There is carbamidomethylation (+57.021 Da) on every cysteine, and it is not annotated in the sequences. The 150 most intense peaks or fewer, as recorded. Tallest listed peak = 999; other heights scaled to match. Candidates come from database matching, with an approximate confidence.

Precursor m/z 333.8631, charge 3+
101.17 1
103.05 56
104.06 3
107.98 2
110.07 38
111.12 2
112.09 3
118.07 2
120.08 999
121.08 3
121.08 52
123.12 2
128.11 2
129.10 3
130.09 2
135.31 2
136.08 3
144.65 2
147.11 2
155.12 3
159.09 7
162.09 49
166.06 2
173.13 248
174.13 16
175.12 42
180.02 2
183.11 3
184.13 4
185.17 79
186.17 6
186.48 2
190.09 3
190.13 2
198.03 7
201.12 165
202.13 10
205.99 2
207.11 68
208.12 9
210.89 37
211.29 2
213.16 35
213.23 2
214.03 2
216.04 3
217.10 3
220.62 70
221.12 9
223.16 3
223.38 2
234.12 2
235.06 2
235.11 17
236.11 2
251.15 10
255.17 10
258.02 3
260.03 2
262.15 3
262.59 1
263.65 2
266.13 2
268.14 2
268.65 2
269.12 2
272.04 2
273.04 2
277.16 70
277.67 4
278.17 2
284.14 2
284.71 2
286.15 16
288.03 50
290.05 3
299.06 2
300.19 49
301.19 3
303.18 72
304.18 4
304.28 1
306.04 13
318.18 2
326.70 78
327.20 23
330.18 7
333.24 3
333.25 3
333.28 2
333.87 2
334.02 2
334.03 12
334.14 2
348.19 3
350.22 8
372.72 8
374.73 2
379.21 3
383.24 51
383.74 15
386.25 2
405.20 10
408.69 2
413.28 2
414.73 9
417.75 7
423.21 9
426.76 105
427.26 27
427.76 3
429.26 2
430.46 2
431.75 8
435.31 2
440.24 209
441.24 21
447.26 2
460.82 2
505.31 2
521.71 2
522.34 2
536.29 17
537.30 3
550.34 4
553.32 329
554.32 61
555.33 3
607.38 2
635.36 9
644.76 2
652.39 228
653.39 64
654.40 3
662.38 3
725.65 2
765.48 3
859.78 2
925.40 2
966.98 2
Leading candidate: FSLVLHQR, 0.99
Precursor mass error: +1.3 ppm | Matched intensity: 89% | Bond coverage: 7 of 7 | Source protein: Zinc finger protein 140 (ZNF140, P52738) | Position in protein: 174-181 | Protein's organism: Homo sapiens | Neutral mass: 998.567 Da | Residues whose order the peaks leave open: none
Fragment annotation: 110.07 H immonium; 112.09 R-NH3 immonium; 120.08 F immonium; 121.08 F immonium M+1; 173.13 int(SL-CO); 174.13 int(SL-CO) M+1; 175.12 y1+; 183.11 int(SL-H2O); 185.17 int(LV-CO); 186.17 int(LV-CO) M+1; 201.12 int(SL); 202.13 int(SL) M+1; 207.11 a2+; 208.12 a2+ M+1; 213.16 int(LV); 217.10 b2-H2O+; 220.62 y3++; 221.12 y3++ M+1; 223.16 int(LH-CO); 235.11 b2+; 236.11 b2+ M+1; 251.15 int(LH); 266.13 int(HQ); 268.65 y4-NH3++; 277.16 y4++; 277.67 y4++ M+1; 278.17 y4++ M+2; 286.15 y2-NH3+; 300.19 int(SLV); 301.19 int(SLV) M+1; 303.18 y2+; 304.18 y2+ M+1; 318.18 y5-NH3++; 326.70 y5++; 327.20 y5++ M+1; 330.18 b3-H2O+; 348.19 b3+; 350.22 int(VLH); 374.73 y6-NH3++; 379.21 int(LHQ); 383.24 y6++; 383.74 y6++ M+1; 413.28 int(SLVL); 417.75 y7-H2O++; 423.21 y3-NH3+; 426.76 y7++; 427.26 y7++ M+1; 427.76 y7++ M+2; 440.24 y3+; 441.24 y3+ M+1; 447.26 b4+; 536.29 y4-NH3+; 537.30 y4-NH3+ M+1; 553.32 y4+; 554.32 y4+ M+1; 555.33 y4+ M+2; 635.36 y5-NH3+; 652.39 y5+; 653.39 y5+ M+1; 654.40 y5+ M+2; 765.48 y6+

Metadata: Species: Homo sapiens. Conditions of this sample: strain: U2OS; material: cells; method: Q Exactive HF; fraction: F6. Cleavage enzyme: trypsin. Ion dissociation was performed by HCD.